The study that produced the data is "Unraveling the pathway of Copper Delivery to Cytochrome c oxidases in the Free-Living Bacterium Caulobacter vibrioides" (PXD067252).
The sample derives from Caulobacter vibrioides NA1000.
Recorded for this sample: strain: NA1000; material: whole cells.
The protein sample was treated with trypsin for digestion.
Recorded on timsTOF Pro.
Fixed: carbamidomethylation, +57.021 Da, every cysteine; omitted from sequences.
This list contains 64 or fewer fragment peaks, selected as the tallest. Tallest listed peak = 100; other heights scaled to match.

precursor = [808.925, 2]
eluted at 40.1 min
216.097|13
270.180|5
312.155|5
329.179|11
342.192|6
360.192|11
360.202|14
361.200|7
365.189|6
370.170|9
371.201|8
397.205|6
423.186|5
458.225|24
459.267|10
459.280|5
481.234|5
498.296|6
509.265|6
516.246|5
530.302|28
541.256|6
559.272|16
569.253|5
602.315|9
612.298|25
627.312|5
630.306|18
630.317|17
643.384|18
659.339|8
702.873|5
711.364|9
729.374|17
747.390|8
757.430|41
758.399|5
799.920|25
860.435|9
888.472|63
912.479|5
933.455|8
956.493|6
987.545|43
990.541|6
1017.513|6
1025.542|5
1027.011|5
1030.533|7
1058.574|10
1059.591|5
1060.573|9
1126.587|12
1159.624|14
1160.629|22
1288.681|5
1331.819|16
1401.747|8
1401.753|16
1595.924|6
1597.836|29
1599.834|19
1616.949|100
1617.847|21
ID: SQLETAVMNLAVNAR [high]
Matched intensity: 50%
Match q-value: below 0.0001
Source protein: histidine kinase (cckA, A0A0H3C8Q4)
Location: 422-436
Order not fixed by the main ion series: S1-Q2, N13-R15
Annotation:
b(2): 216.097
b(3)-NH3: 312.155
b(3): 329.179
y(3): 360.202
b(4): 458.225
y(4): 459.267
y(5): 530.302
b(5)-H2O: 541.256
b(5): 559.272
a(6): 602.315
b(6)-H2O: 612.298
b(6): 630.306
y(6): 643.384
b(7)-H2O: 711.364
b(7): 729.374
y(7): 757.430
precursor-H2O^2+: 799.920
y(8): 888.472
y(9): 987.545
y(10): 1058.574
y(11): 1159.624
y(12): 1288.681
y(13): 1401.753